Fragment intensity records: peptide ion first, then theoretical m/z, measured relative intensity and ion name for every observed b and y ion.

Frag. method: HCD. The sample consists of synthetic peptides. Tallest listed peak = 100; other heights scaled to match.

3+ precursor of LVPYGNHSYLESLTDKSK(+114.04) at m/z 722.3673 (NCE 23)
213.160/16 <b2>
261.156/2 <y1>
348.188/2 <y2>
446.740/1 <y7(2+)>
476.283/2 <y3>
511.262/1 <y8(2+)>
591.310/8 <y4>
680.830/2 <b12(2+)>
692.357/21 <y5>
737.372/1 <b13(2+)>
805.441/3 <y6>
818.402/6 <y13(2+)>
846.913/5 <y14(2+)>
892.473/6 <y7>
928.445/3 <y15(2+)>
976.971/100 <y16(2+)>
1021.516/3 <y8>
1026.505/1 <y17(2+)>
1134.600/1 <y9>

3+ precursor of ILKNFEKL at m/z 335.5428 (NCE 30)
132.102/30 <y1>
227.175/5 <b2>
260.197/100 <y2>
389.239/28 <y3>
389.727/66 <y6(2+)>
446.269/28 <y7(2+)>
536.308/26 <y4>
650.351/83 <y5>
778.446/61 <y6>

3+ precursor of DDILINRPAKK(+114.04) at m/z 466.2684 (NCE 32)
131.081/2 <y1(2+)>
231.061/22 <b2>
261.156/23 <y1>
344.145/11 <b3>
357.224/3 <y5(2+)>
389.251/9 <y2>
414.246/16 <y6(2+)>
457.229/4 <b4>
470.788/65 <y7(2+)>
527.330/100 <y8(2+)>
557.341/9 <y4>
583.872/23 <y9(2+)>
641.385/3 <y10(2+)>
713.442/5 <y5>
827.485/29 <y6>
940.569/17 <y7>
1053.653/4 <y8>

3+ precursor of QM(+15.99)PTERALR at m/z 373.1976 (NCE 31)
175.119/9 <y1>
258.174/6 <y4(2+)>
288.203/2 <y2>
322.696/5 <y5(2+)>
359.240/4 <y3>
373.219/15 <y6(2+)>
421.746/100 <y7(2+)>
495.263/1 <y8(2+)>

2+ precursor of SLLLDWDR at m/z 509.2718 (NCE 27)
175.119/8 <y1>
201.123/74 <b2>
290.146/3 <y2>
314.207/31 <b3>
352.672/1 <y5(2+)>
409.214/10 <y6(2+)>
427.292/2 <b4>
476.225/24 <y3>
591.252/70 <y4>
704.336/94 <y5>
817.420/100 <y6>

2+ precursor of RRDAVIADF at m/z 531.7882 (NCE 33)
166.086/10 <y1>
250.140/3 <b4(2+)>
281.113/10 <y2>
299.675/9 <b5(2+)>
313.210/2 <b2>
352.150/2 <y3>
356.217/13 <b6(2+)>
391.735/14 <b7(2+)>
428.236/4 <b3>
449.249/100 <b8(2+)>
465.234/1 <y4>
598.342/3 <b5>
711.426/2 <b6>
782.463/2 <b7>

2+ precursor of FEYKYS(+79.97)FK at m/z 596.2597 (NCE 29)
147.113/29 <y1>
277.118/100 <b2>
294.181/17 <y2>
440.182/8 <b3>
458.204/13 <y6(2+)>
461.180/3 <y3>
522.726/3 <y7(2+)>
568.277/4 <b4>
624.243/5 <y4>
752.338/15 <y5>
915.401/51 <y6>
1044.444/6 <y7>

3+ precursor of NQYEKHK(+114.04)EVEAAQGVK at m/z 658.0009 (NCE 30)
147.113/13 <y1>
243.109/34 <b2>
406.172/8 <b3>
502.298/8 <y5>
521.757/8 <b7(2+)>
573.336/8 <y6>
586.278/7 <b8(2+)>
635.812/10 <b9(2+)>
655.347/14 <y11(2+)>
702.378/23 <y7>
719.394/19 <y12(2+)>
783.915/26 <y13(2+)>
801.446/20 <y8>
863.911/11 <b14(2+)>
865.447/100 <y14(2+)>
930.489/22 <y9>

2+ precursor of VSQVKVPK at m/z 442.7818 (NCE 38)
147.113/29 <y1>
187.108/11 <b2>
244.166/100 <y2>
315.166/38 <b3>
343.234/16 <y3>
393.248/12 <y7(2+)>
414.235/5 <b4>
471.329/11 <y4>
542.330/53 <b5>
570.397/18 <y5>
641.398/5 <b6>
698.456/5 <y6>
785.488/11 <y7>